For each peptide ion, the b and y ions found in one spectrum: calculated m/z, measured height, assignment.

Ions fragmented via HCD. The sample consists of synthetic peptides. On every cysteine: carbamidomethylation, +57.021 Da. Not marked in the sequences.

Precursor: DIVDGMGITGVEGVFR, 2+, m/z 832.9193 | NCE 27
175.119(0.05) "y1",
229.118(0.41) "b2",
322.187(0.14) "y2",
328.187(0.10) "b3",
478.277(0.13) "y4",
500.235(0.09) "b5",
607.320(0.20) "y5",
611.816(0.04) "y12++",
631.276(0.06) "b6",
688.297(0.16) "b7",
706.388(0.08) "y6",
718.864(0.04) "y14++",
763.410(0.45) "y7",
801.381(0.08) "b8",
864.457(1.00) "y8",
977.541(0.23) "y9",
1034.563(0.98) "y10",
1165.603(0.16) "y11",
1222.625(0.31) "y12",
1337.652(0.49) "y13",
1436.720(0.11) "y14"

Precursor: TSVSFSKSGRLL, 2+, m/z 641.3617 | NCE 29
189.087(0.43) "b2",
375.187(0.29) "b4",
454.272(0.29) "y8++",
458.309(0.14) "y4",
497.788(1.00) "y9++",
519.272(0.29) "b10++",
545.341(0.71) "y5",
547.322(1.00) "y10++",
575.814(0.29) "b11++",
590.838(0.43) "y11++",
673.436(0.57) "y6",
760.468(1.00) "y7",
907.536(0.57) "y8",
994.568(1.00) "y9",
1093.636(0.14) "y10"

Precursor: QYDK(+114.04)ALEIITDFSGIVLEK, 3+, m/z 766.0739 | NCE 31
147.113(0.15) "y1",
292.129(0.07) "b2",
389.239(0.14) "y3",
481.733(0.12) "b7++",
488.308(0.22) "y4",
538.275(0.12) "b8++",
658.413(0.26) "y6",
745.445(0.39) "y7",
833.415(0.06) "b6",
892.514(0.33) "y8",
962.458(0.32) "b7",
1007.541(0.51) "y9",
1075.542(0.25) "b8",
1108.589(1.00) "y10",
1221.672(0.25) "y11"

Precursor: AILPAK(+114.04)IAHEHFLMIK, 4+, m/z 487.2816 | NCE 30
147.113(0.18) "y1",
185.128(0.30) "b2",
260.197(0.07) "y2",
298.213(0.03) "b3",
391.237(0.03) "y3",
394.728(0.04) "y6++",
459.249(0.02) "y7++",
504.321(0.02) "y4",
517.954(0.03) "y12+++",
527.779(0.04) "y8++",
550.305(1.00) "y13+++",
563.297(0.03) "y9++",
587.999(0.16) "y14+++",
619.839(0.06) "y10++",
651.390(0.05) "y5",
740.908(0.10) "y11++",
776.427(0.19) "y12++",
788.449(0.06) "y6",
824.953(0.22) "y13++",
917.491(0.04) "y7",
1125.587(0.01) "y9"

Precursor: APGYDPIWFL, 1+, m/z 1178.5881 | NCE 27
389.182(0.12) "b4",
465.250(0.30) "y3",
504.209(1.00) "b5",
601.262(0.12) "b6",
675.386(0.77) "y5",
714.346(0.77) "b7",
790.413(0.19) "y6",
900.425(0.56) "b8",
1047.493(0.58) "b9",
1107.551(0.18) "y9"

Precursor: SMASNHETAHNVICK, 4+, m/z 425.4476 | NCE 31
147.113(0.20) "y1",
219.080(0.20) "b2",
290.117(0.07) "b3",
307.143(0.62) "y2",
385.703(0.26) "y6++",
403.533(0.11) "y10+++",
420.228(0.35) "y3",
421.221(0.08) "y7++",
441.547(0.13) "y11+++",
464.882(0.15) "b13+++",
470.558(0.33) "y12+++",
471.745(0.07) "y8++",
494.237(1.00) "y13+++",
519.296(0.18) "y4",
536.266(0.12) "y9++",
537.917(0.06) "y14+++",
604.796(0.31) "y10++",
633.339(0.42) "y5",
640.278(0.11) "b12++",
661.817(0.14) "y11++",
696.820(0.05) "b13++",
705.333(0.13) "y12++",
740.852(0.08) "y13++",
770.398(0.09) "y6",
841.435(0.04) "y7",
942.483(0.06) "y8",
1071.525(0.04) "y9"

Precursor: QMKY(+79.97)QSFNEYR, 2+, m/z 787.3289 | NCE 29
175.119(0.25) "y1",
260.106(0.06) "b2",
338.182(0.64) "y2",
467.225(0.16) "y3",
581.268(0.28) "y4",
631.231(0.07) "b4",
657.779(1.00) "y9++",
723.300(0.24) "y10++",
728.336(0.28) "y5",
759.290(0.02) "b5",
815.368(0.68) "y6",
943.427(0.55) "y7",
993.390(0.02) "b7",
1186.456(0.70) "y8",
1314.551(0.28) "y9"

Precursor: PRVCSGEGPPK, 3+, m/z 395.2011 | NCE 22
147.113(0.12) "y1",
171.113(0.03) "y3++",
177.118(0.02) "b3++",
199.624(0.12) "y4++",
244.166(0.20) "y2",
254.161(0.18) "b2",
257.134(0.29) "b4++",
264.145(0.02) "y5++",
292.656(0.03) "y6++",
300.650(0.18) "b5++",
329.160(0.16) "b6++",
336.172(0.04) "y7++",
341.218(0.25) "y3",
353.230(0.05) "b3",
393.682(0.56) "b7++",
398.240(1.00) "y4",
416.187(0.05) "y8++",
422.193(0.42) "b8++",
465.721(0.06) "y9++",
470.719(0.13) "b9++",
513.260(0.17) "b4",
519.245(0.04) "b10++",
527.282(0.28) "y5",
543.772(0.17) "y10++",
584.304(0.37) "y6",
600.292(0.12) "b5",
657.314(0.24) "b6",
671.336(0.26) "y7",
786.356(0.07) "b7",
831.367(0.02) "y8",
843.378(0.12) "b8"